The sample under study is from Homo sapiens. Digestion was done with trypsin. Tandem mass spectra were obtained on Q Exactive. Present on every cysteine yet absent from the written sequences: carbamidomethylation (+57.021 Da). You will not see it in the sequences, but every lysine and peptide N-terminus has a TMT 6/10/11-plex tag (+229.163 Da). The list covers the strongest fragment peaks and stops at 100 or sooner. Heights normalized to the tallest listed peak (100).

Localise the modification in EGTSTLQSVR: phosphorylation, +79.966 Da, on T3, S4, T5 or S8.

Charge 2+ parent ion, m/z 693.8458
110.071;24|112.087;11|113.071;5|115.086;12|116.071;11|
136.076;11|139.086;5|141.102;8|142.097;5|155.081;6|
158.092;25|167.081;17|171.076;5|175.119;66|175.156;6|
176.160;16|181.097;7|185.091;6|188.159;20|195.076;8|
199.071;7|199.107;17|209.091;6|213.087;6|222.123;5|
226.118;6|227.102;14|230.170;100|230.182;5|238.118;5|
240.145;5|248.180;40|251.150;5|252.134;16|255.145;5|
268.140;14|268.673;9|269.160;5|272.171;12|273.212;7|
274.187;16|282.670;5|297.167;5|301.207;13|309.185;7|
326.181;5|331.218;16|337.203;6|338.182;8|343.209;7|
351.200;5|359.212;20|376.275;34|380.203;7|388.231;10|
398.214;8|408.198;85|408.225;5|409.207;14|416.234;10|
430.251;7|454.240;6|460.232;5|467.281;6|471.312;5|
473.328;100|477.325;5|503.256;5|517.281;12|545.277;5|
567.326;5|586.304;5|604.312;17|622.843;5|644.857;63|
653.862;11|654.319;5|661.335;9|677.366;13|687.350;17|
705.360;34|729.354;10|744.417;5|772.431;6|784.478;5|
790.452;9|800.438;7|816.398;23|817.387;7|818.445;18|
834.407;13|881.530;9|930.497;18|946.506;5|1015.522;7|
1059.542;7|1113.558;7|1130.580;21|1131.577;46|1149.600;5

Fits S8, not T5: b5 at 705.360, b6 at 818.445 and b7 at 946.506. With the modification on S8 there is a fit to b4 at 604.312, b5 at 705.360 and b6 at 818.445; with it on S4 there is not. Evidence: b4 at 604.312, b5 at 705.360 and b6 at 818.445. Fits S8. Does not fit T3. The site is S8, that is, EGTSTLQS[Phospho]VR.

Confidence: confident
What each peak is: 112.09 is imm R-NH3 | 158.09 is y1-NH3 | 175.12 is y1 | 230.17 is intact tag | 274.19 is y2 | 331.22 is a1 | 343.21 is y3-H3PO4 | 359.21 is b1 | 416.23 is b2 | 517.28 is b3 | 586.30 is b4-H2O | 604.31 is b4 | 644.86 is precursor-H3PO4++ | 677.37 is a5 | 687.35 is b5-H2O | 705.36 is b5 | 772.43 is y7-H3PO4 | 790.45 is a6 | 800.44 is b6-H2O | 818.45 is b6 | 930.50 is y9-H3PO4 | 946.51 is b7 | 1015.52 is b8-H3PO4